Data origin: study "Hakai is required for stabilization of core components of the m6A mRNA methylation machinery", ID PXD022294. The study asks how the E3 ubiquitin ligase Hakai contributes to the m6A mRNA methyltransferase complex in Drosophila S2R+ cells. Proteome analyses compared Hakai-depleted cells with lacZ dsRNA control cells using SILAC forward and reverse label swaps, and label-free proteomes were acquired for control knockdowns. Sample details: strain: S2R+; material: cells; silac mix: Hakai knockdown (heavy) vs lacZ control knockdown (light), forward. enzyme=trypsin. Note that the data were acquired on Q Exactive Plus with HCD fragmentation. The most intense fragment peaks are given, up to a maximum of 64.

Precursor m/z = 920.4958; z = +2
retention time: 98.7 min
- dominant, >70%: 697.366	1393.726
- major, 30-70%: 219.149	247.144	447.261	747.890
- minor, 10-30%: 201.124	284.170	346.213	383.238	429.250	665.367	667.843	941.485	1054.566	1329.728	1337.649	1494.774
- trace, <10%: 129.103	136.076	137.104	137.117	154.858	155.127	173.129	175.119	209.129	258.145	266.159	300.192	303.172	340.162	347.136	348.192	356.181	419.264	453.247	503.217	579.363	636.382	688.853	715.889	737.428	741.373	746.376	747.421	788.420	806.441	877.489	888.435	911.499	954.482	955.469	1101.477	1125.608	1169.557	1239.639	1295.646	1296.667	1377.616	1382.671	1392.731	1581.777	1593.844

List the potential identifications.
FVVTPGNALGM[Oxidation]TGPVVEK[Label:13C(6)15N(2)], near certain

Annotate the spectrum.
137.117: y1-18
155.127: y1
173.129: VT-28 internal
201.124: VT internal
219.149: a2
247.144: b2
266.159: y2-18
284.170: y2
300.192: VVT internal
340.162: PGNA internal
346.213: b3
383.238: y3
419.264: a4
429.250: b4-18
447.261: b4
453.247: PGNAL internal
579.363: y5
636.382: y6
665.367: y14-64^2
688.853: y14-17^2
697.366: y14^2
715.889: y15-64^2
737.428: y7
747.890: y15^2
788.420: y16-18^2
877.489: y9-64
941.485: y9
1054.566: y10
1125.608: y11
1296.667: y13
1329.728: y14-64
1393.726: y14
1494.774: y15
1593.844: y16

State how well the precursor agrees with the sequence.
Theoretical m/z = 920.4919, thus error = +4.3 ppm.

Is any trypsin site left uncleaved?
Missed sites: 0.

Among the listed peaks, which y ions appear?
y1, y2, y3, y5, y6, y7, y9, y10, y11, y13, y14, y15 and y16.